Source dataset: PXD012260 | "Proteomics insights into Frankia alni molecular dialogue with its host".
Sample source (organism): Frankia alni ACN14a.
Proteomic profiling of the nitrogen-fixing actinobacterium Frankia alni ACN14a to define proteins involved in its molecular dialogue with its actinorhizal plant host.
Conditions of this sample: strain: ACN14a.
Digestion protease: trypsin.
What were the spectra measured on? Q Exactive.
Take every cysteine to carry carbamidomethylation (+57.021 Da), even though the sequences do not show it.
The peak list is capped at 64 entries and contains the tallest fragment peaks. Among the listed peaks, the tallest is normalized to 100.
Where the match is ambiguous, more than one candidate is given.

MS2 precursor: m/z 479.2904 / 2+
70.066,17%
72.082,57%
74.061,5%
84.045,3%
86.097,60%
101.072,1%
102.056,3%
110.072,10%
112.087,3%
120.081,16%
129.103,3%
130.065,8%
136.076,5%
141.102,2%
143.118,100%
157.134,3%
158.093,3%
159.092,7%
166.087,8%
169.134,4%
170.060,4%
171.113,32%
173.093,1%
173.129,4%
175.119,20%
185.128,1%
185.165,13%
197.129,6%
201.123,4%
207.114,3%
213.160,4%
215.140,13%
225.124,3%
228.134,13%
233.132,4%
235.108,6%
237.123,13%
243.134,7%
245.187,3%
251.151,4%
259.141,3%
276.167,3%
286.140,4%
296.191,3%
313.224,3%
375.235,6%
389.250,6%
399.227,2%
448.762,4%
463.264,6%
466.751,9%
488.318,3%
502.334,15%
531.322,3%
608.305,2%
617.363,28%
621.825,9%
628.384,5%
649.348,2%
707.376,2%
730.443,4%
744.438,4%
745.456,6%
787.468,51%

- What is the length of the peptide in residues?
  9 residues.

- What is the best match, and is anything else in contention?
  AVGIDLLTR - firm

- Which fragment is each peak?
  y1+ +R 175.119; y2+ +T 276.167; y3+ +L 389.250; y4+ +L 502.334; y5+ +D 617.363; y6+ +I 730.443; y7+ +G 787.468; b2+ +AV 171.113; b3+ +G 228.134; y1-NH3+ 158.093; y2-NH3+ 259.141; a2+ 143.118; int. LT-H2O 197.129; int. LT 215.140; int. GID 286.140; int. GIDL 399.227; imm. V 72.082; imm. T 74.061; imm. L/I 86.097; imm. R-NH3 112.087

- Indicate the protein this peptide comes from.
  Putative S-adenosyl-L-methionine-dependent methyltransferase FRAAL5401 (FRAAL5401, Q0RES2), residues 50 to 58.

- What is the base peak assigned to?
  m/z 143.118 is assigned as a2+, that is, the first 2 residues (AV), charge 1+, minus CO.